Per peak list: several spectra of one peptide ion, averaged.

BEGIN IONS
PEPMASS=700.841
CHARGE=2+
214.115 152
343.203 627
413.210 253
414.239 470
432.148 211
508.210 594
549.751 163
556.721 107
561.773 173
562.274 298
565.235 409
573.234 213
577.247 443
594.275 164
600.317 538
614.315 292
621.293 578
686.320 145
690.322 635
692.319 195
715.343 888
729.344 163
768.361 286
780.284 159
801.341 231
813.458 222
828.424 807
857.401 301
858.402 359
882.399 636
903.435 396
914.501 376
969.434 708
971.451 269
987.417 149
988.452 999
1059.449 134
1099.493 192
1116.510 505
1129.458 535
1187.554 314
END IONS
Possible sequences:
* AAAAQC[+57.0215]LDWAPAR [near certain]
Modified residues: carbamidomethylation on C6 | Cleavages seen: 8 of 12 | Order not fixed by the main ion series: P11-R13
Ions assigned: 343.203 -> y3 | 414.239 -> y4 | 600.317 -> y5 | 715.343 -> y6 | 828.424 -> y7 | 988.452 -> y8 | 1116.510 -> y9 | 1187.554 -> y10 | 594.275 -> y10^2 | 214.115 -> b3 | 413.210 -> b5 | 573.234 -> b6 | 686.320 -> b7 | 801.341 -> b8 | 987.417 -> b9 | 1099.493 -> y9-NH3 | 549.751 -> y9-H2O^2 | 692.319 -> p-NH3^2

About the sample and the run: Sample origin: Zea mays. The data were collected using CID fragmentation.